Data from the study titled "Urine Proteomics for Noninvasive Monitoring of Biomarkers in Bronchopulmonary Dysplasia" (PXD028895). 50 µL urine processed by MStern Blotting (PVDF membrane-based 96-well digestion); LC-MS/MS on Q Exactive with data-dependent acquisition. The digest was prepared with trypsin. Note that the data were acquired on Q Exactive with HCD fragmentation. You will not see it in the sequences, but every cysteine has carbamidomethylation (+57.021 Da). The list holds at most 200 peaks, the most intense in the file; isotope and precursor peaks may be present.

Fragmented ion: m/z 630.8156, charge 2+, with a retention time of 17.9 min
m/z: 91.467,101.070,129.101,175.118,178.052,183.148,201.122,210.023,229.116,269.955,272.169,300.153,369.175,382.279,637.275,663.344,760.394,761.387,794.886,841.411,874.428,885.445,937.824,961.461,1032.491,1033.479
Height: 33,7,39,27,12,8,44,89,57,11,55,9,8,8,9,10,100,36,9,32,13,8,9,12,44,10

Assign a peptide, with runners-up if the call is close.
{"VEASNPYVEPR": "99%"}

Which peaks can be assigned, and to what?
760.39 (y6+); 229.12 (b2+); 272.17 (y2+); 1032.49 (y9+); 201.12 (a2+); 175.12 (y1+); 874.43 (y7+); 961.46 (y8+); 663.34 (y5+); 300.15 (b3+); 369.18 (b4-H2O+)

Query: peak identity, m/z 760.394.
mz=760.394; ion=y6+; description=the last 6 residues (PYVEPR), charge 1+

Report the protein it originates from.
Cadherin-6 (CDH6, P55285), residues 347 to 357.

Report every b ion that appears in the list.
b2 and b3.

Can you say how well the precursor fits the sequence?
The computed m/z is 630.8146; the error is therefore +1.6 ppm.